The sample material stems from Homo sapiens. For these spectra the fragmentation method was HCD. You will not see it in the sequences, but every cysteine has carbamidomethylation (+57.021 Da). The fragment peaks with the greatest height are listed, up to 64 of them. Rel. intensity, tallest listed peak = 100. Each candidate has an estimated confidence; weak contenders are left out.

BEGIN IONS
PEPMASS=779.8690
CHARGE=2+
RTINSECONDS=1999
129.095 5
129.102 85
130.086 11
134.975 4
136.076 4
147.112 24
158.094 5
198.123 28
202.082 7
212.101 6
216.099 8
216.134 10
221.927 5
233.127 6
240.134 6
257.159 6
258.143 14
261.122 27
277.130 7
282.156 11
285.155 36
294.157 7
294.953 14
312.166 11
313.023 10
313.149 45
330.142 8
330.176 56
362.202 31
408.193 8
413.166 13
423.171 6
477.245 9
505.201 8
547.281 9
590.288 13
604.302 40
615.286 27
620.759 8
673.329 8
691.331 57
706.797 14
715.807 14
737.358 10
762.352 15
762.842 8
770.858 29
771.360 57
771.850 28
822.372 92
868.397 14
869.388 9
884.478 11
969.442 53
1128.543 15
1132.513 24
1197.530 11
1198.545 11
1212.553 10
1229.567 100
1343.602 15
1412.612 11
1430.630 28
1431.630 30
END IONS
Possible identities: {"KSNPYFMSGANSQK": "confident"}
Molecular formula: C67H103N19O22S; Error: -0.7 ppm; Matched intensity: 78%; Bonds covered: 11 of 13; Protein match: Solute carrier family 15 member 1 (SLC15A1, P46059); Order not fixed by the main ion series: A10-N11, S12-Q13
Peak annotations: {"147.11": "y1", "362.20": "y3", "547.28": "y5", "604.30": "y6", "691.33": "y7", "822.37": "y8", "969.44": "y9", "1132.51": "y10", "1229.57": "y11", "615.29": "y11++", "1343.60": "y12", "1430.63": "y13", "216.13": "b2", "330.18": "b3", "590.29": "b5", "737.36": "b6", "868.40": "b7", "1197.53": "b11", "1412.61": "b13", "129.10": "y1-H2O", "130.09": "y1-NH3", "257.16": "y2-H2O", "258.14": "y2-NH3", "673.33": "y7-H2O", "198.12": "b2-H2O", "312.17": "b3-H2O", "313.15": "b3-NH3", "770.86": "precursor-H2O++", "771.36": "precursor-NH3++", "202.08": "int(SN)", "212.10": "int(NP)", "216.10": "int(SQ)", "233.13": "int(PY-CO)", "261.12": "int(PY)", "330.14": "int(NSQ)", "408.19": "int(PYF)", "136.08": "imm Y", "1431.63": "y13 M+1"}